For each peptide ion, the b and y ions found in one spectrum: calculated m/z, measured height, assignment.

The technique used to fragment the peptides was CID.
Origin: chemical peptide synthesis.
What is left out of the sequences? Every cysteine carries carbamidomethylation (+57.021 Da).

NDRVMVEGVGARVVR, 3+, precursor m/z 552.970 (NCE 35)
175.119 | 9% y1
230.077 | 1% b2
274.187 | 3% y2
308.647 | 1% b5^2
329.211 | 3% y6^2
373.256 | 6% y3
378.746 | 1% y7^2
386.178 | 7% b3
407.256 | 100% y8^2
422.703 | 1% b7^2
451.213 | 4% b8^2
471.778 | 9% y9^2
485.247 | 3% b4
500.748 | 1% b9^2
521.312 | 17% y10^2
529.258 | 3% b10^2
586.832 | 33% y11^2
616.287 | 9% b5
636.366 | 39% y12^2
642.828 | 9% b12^2
657.415 | 3% y6
692.362 | 10% b13^2
714.417 | 1% y13^2
715.356 | 10% b6
741.896 | 40% b14^2
756.484 | 1% y7
844.398 | 39% b7
901.420 | 14% b8
1000.488 | 3% b9

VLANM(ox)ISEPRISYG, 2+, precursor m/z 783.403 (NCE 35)
239.103 | 1% y2
326.135 | 1% y3
454.727 | 1% y8^2
545.275 | 5% b5
564.298 | 1% b10^2
584.787 | 2% y10^2
595.320 | 4% y5
620.840 | 6% b11^2
641.808 | 15% y11^2
658.359 | 12% b6
664.356 | 9% b12^2
677.327 | 16% y12^2
692.373 | 100% y6
733.869 | 5% y13^2
745.391 | 14% b7
821.415 | 18% y7
874.434 | 25% b8
908.447 | 49% y8
1021.531 | 16% y9
1127.588 | 3% b10
1168.567 | 6% y10
1240.672 | 6% b11
1282.610 | 5% y11
1327.704 | 3% b12
1353.647 | 6% y12

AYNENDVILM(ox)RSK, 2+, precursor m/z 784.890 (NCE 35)
390.246 | 27% y3
478.193 | 20% b4
537.281 | 40% y4
546.298 | 20% y9^2
592.236 | 13% b5
610.819 | 20% y10^2
650.365 | 100% y5
667.840 | 40% y11^2
668.322 | 27% b11^2
707.263 | 60% b6
749.372 | 47% y12^2
763.449 | 80% y6
806.332 | 13% b7
862.518 | 87% y7
919.416 | 20% b8
977.545 | 27% y8
1032.500 | 7% b9
1091.588 | 60% y9
1179.535 | 7% b10
1220.630 | 13% y10
1334.673 | 7% y11
1335.636 | 20% b11

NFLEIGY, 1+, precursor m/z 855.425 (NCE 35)
262.119 | 6% b2
352.187 | 3% y3
375.203 | 27% b3
481.229 | 7% y4
504.245 | 82% b4
594.313 | 11% y5
617.329 | 100% b5
674.351 | 73% b6
741.382 | 3% y6

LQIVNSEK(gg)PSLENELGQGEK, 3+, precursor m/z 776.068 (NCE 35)
242.150 | 20% b2
333.177 | 5% y3
355.234 | 21% b3
437.717 | 2% y8^2
454.302 | 10% b4
461.235 | 3% y4
502.238 | 1% y9^2
513.783 | 1% b8^2
518.257 | 17% y5
558.780 | 5% y10^2
562.309 | 2% b9^2
568.345 | 6% b5
602.296 | 1% y11^2
605.825 | 1% b10^2
631.341 | 20% y6
650.823 | 46% y12^2
655.377 | 6% b6
662.367 | 6% b11^2
726.888 | 6% b12^2
760.384 | 7% y7
784.420 | 5% b7
836.413 | 9% y14^2
848.431 | 6% b14^2
874.427 | 18% y8
879.929 | 26% y15^2
904.973 | 10% b15^2
933.484 | 3% b16^2
936.950 | 40% y16^2
986.485 | 88% y17^2
997.513 | 4% b17^2
1003.469 | 12% y9
1026.024 | 10% b18^2
1026.558 | 31% b8
1043.027 | 100% y18^2
1090.545 | 6% b19^2
1107.056 | 3% y19^2
1116.553 | 3% y10
1203.585 | 5% y11
1210.643 | 1% b10
1300.638 | 17% y12

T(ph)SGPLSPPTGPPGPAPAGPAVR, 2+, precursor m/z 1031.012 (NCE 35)
442.277 | 3% y4
499.299 | 3% y5
543.806 | 2% y12^2
622.841 | 1% y14^2
667.389 | 10% y7
671.367 | 2% y15^2
720.296 | 100% b7
763.410 | 7% y17^2
835.478 | 6% y9
868.478 | 25% y19^2
892.500 | 2% y10
896.989 | 21% y20^2
918.397 | 1% b9
940.505 | 3% y21^2
975.418 | 2% b10
989.553 | 4% y11
1086.605 | 12% y12
1143.627 | 9% y13
1244.675 | 2% y14
1341.727 | 3% y15
1394.635 | 2% b15
1438.780 | 29% y16
1525.812 | 6% y17
1562.725 | 1% b17
1886.905 | 2% b21

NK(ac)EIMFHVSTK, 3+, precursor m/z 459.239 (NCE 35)
147.113 | 2% y1
285.156 | 37% b2
286.164 | 9% y5^2
335.193 | 6% y3
359.698 | 7% y6^2
414.198 | 8% b3
425.218 | 26% y7^2
434.261 | 26% y4
471.729 | 4% b7^2
481.760 | 29% y8^2
521.263 | 4% b8^2
527.282 | 5% b4
546.281 | 100% y9^2
564.779 | 2% b9^2
571.320 | 8% y5
615.303 | 2% b10^2
631.334 | 23% y10^2
658.323 | 4% b5
718.388 | 9% y6
805.391 | 1% b6
849.429 | 6% y7